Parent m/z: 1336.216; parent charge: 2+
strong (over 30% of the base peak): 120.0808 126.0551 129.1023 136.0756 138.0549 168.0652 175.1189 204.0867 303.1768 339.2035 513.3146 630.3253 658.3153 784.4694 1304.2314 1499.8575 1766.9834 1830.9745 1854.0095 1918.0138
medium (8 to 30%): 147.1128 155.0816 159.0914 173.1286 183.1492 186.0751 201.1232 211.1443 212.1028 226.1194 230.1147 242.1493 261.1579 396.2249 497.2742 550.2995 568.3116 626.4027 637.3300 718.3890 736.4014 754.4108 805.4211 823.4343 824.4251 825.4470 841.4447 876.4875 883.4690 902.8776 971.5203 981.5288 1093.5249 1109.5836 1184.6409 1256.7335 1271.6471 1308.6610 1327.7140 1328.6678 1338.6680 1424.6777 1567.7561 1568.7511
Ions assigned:
175.1189  y1 +R
303.1768  y3 +GA
513.3146  y5 +PI
626.4027  y6 +L
784.4694  y8 +GT
1499.8575  y15
1830.9745  y18 +PSM(+15.99)
1918.0138  y19 +S
155.0816  b2 +GP
396.2249  b4 +LQ
497.2742  b5 +T
568.3116  b6 +A
754.4108  b8 +SV
841.4447  b9 +S
1766.9834  y18-CH4SO
1854.0095  y19-CH4SO
550.2995  b6-H2O
637.3300  b7-H2O
736.4014  b8-H2O
823.4343  b9-H2O
824.4251  b9-NH3
1327.7140  precursor-NH3(2+)
242.1493  int. IGA
339.2035  int. PLQ
120.0808  immonium F
Candidate peptides:
#1 GPLQTASVSPSM(+15.99)PFSASLLGTLPIGAR (fairly high)
PTMs: oxidation on M12 | Calculated monoisotopic mass: 2670.4051 Da | Explained intensity: 43% | Backbone bonds with an ion: 12 of 26 | Order taken from the database: G1-P2, L3-Q4, S7-V8, P10-M12, P13-L19, G20-T21, P23-I24, G25-A26

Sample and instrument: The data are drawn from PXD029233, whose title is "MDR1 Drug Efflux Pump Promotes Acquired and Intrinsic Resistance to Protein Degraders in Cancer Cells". Organism of origin: Homo sapiens. Conditions of this sample: strain: SUM159; material: cancer cells; resistance: MZ1-resistant; extract: total proteome. Digested with trypsin. The experiment used HCD for fragmentation.